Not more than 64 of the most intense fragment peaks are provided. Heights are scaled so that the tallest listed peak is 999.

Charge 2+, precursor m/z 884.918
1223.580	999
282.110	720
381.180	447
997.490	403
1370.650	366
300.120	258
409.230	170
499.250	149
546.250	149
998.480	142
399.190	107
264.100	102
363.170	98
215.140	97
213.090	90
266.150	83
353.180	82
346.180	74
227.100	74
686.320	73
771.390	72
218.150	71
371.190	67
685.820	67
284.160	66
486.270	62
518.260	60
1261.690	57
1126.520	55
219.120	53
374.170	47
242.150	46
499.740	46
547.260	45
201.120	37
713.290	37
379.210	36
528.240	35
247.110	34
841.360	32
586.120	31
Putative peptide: DPSVFPEPESFQPHR (0.99)
Modifications: none
Monoisotopic mass: 1767.8216 Da
Explained intensity: 78%
Cleavages seen: 8 of 14
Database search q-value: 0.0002
Neutral mass: 1767.821 Da
Peak annotations: 213.090 is b2, 266.150 is int PSV-H2O, 282.110 is b3-H2O, 284.160 is int PSV, 300.120 is b3, 371.190 is a4, 374.170 is int FPE, 381.180 is b4-H2O, 399.190 is b4, 409.230 is y3, 499.250 is y8++, 518.260 is a5, 528.240 is b5-H2O, 546.250 is b5, 685.820 is y11++, 686.320 is int PESFQP, 771.390 is y6, 997.490 is y8, 1126.520 is y9, 1223.580 is y10, 1370.650 is y11

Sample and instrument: Origin (species): Rattus norvegicus. The protease used was trypsin. The data come from Q Exactive HF-X.